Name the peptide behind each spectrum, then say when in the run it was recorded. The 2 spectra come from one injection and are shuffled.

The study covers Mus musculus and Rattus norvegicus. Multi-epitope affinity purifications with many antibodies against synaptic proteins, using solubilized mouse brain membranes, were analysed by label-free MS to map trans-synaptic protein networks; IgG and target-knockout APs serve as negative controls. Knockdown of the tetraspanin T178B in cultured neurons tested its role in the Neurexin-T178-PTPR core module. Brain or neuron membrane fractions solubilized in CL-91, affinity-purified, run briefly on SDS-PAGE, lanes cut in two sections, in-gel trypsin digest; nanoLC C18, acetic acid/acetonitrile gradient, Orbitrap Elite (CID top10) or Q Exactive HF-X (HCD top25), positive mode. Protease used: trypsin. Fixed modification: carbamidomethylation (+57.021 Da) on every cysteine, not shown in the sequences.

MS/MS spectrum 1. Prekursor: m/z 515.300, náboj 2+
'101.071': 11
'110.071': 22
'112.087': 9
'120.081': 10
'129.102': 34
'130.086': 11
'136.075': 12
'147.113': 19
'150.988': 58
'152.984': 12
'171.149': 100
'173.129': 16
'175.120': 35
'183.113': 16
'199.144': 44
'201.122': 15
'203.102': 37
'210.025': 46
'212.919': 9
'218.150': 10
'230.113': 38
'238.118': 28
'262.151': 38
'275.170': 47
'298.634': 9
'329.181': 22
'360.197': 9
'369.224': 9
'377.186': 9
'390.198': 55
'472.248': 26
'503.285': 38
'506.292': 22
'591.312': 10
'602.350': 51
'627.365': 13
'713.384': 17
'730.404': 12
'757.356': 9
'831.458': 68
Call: VVTQVIN(+0.98)GAK
Match confidence: 99%
Fragment annotation:
'101.071': 11 (imm(Q))
'110.071': 22 (?)
'112.087': 9 (?)
'120.081': 10 (?)
'129.102': 34 (y1-H2O)
'130.086': 11 (y1-NH3)
'136.075': 12 (?)
'147.113': 19 (y1)
'150.988': 58 (?)
'152.984': 12 (?)
'171.149': 100 (a2)
'173.129': 16 (?)
'175.120': 35 (?)
'183.113': 16 (?)
'199.144': 44 (b2)
'201.122': 15 (y2-NH3)
'203.102': 37 (?)
'210.025': 46 (?)
'212.919': 9 (?)
'218.150': 10 (y2)
'230.113': 38 (TQ internal)
'238.118': 28 (?)
'262.151': 38 (?)
'275.170': 47 (y3)
'298.634': 9 (?)
'329.181': 22 (VTQ internal)
'360.197': 9 (?)
'369.224': 9 (?)
'377.186': 9 (?)
'390.198': 55 (y4)
'472.248': 26 (?)
'503.285': 38 (y5)
'506.292': 22 (parent-H2O²⁺)
'591.312': 10 (?)
'602.350': 51 (y6)
'627.365': 13 (?)
'713.384': 17 (y7-NH3)
'730.404': 12 (y7)
'757.356': 9 (?)
'831.458': 68 (y8)
Recorded at 30.5 min

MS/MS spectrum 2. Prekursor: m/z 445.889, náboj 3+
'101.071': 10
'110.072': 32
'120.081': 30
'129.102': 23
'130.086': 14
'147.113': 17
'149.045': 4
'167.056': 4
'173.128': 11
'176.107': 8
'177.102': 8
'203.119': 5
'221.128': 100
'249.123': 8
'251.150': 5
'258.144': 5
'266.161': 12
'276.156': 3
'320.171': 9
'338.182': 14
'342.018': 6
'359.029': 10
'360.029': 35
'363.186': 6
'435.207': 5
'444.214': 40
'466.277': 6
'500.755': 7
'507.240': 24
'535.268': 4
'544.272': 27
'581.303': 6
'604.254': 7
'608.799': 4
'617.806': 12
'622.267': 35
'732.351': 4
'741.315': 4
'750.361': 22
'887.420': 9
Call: TFSLHKN(+0.98)GSSEK
Match confidence: 99%
Fragment annotation:
'101.071': 10 (?)
'110.072': 32 (imm(H))
'120.081': 30 (imm(F))
'129.102': 23 (y1-H2O)
'130.086': 14 (y1-NH3)
'147.113': 17 (y1)
'149.045': 4 (?)
'167.056': 4 (?)
'173.128': 11 (?)
'176.107': 8 (?)
'177.102': 8 (?)
'203.119': 5 (?)
'221.128': 100 (a2)
'249.123': 8 (b2)
'251.150': 5 (LH internal)
'258.144': 5 (y2-H2O)
'266.161': 12 (HK internal)
'276.156': 3 (y2)
'320.171': 9 (SLH-H2O internal)
'338.182': 14 (SLH internal)
'342.018': 6 (?)
'359.029': 10 (?)
'360.029': 35 (?)
'363.186': 6 (y3)
'435.207': 5 (b8-NH3²⁺)
'444.214': 40 (y8²⁺)
'466.277': 6 (SLHK internal)
'500.755': 7 (y9²⁺)
'507.240': 24 (y5)
'535.268': 4 (y10-H2O²⁺)
'544.272': 27 (y10²⁺)
'581.303': 6 (?)
'604.254': 7 (y6-H2O)
'608.799': 4 (y11-H2O²⁺)
'617.806': 12 (y11²⁺)
'622.267': 35 (y6)
'732.351': 4 (y7-H2O)
'741.315': 4 (?)
'750.361': 22 (y7)
'887.420': 9 (y8)
Recorded at 22.7 min